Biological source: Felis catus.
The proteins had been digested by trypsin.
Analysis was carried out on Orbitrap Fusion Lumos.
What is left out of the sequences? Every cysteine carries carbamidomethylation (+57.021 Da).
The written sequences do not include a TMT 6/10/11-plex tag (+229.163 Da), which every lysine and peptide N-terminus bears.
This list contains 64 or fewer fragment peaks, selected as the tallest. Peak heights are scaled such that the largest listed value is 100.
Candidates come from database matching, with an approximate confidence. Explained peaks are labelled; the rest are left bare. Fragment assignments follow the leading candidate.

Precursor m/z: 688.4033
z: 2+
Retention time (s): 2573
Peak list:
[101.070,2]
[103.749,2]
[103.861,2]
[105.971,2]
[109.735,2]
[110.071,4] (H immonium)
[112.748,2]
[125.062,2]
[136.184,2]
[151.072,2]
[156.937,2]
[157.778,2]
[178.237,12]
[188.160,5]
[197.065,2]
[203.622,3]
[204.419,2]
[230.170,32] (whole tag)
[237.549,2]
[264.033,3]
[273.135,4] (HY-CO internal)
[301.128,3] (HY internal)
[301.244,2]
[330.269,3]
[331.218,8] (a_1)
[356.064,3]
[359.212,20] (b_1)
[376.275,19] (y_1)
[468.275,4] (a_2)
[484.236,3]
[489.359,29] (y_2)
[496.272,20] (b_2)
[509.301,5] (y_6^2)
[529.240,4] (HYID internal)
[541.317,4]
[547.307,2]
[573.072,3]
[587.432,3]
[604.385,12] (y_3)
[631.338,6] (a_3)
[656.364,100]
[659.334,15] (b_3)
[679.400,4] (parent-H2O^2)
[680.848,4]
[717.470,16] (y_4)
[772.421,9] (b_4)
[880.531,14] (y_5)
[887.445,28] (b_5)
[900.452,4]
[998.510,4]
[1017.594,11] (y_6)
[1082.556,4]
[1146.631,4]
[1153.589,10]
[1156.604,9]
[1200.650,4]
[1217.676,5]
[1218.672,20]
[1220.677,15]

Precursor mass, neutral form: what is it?
Mass (neutral) 1374.792 Da, computed as (m/z − 1.00728) × 2.

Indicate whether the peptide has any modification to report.
Modified: yes (deamidation on Q1).

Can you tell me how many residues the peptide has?
Number of residues: 7.

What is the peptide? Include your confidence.
Q(deam)HYIDLK
Confidence: 99%

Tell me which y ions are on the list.
y1, y2, y3, y4, y5 and y6.

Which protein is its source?
Nucleoside diphosphate kinase (NME2, A0ABI7Y4P9), residues 50 to 56.

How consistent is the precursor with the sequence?
Compared with the calculated m/z (688.4029), the error amounts to +0.5 ppm.